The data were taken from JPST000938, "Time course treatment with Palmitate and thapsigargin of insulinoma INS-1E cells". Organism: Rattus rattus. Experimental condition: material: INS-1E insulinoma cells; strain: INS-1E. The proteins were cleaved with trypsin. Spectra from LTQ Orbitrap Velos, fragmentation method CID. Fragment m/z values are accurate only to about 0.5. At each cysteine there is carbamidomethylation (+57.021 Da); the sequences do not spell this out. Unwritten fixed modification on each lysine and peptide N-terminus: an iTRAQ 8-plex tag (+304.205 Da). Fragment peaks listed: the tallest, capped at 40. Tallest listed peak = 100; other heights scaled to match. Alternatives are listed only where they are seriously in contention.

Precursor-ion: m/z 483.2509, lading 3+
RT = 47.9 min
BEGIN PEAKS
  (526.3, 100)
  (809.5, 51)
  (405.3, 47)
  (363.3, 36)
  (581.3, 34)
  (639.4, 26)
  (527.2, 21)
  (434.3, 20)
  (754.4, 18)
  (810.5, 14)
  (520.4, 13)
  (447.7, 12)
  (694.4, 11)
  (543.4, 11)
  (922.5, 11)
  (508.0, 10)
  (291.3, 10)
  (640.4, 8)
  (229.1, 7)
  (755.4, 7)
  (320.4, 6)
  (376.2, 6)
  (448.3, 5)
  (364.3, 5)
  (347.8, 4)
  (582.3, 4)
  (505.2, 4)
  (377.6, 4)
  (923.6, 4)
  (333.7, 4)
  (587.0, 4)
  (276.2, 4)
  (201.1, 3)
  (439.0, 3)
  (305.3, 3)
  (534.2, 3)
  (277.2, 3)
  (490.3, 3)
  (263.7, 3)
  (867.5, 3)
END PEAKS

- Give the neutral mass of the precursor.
  Take the m/z, subtract 1.00728, multiply what remains by 3, and you get 1446.731 Da.

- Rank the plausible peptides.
  EM(ox)IDIYSTR [99%]

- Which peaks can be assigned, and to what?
  263.7 y4(2+), 276.2 y2, 291.3 b2(2+), 320.4 y5(2+), 363.3 y3, 364.3 y3 M+1, 405.3 b4(2+), 434.3 b1, 508.0 y8(2+), 526.3 y4, 527.2 y4 M+1, 543.4 b6(2+), 581.3 b2, 582.3 b2 M+1, 587.0 b7(2+), 639.4 y5, 640.4 y5 M+1, 694.4 b3, 754.4 y6, 755.4 y6 M+1, 809.5 b4, 810.5 b4 M+1, 867.5 y7, 922.5 b5, 923.6 b5 M+1

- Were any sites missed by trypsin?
  Missed cleavages: none.

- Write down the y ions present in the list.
  y2, y3, y4, y5, y6, y7 and y8.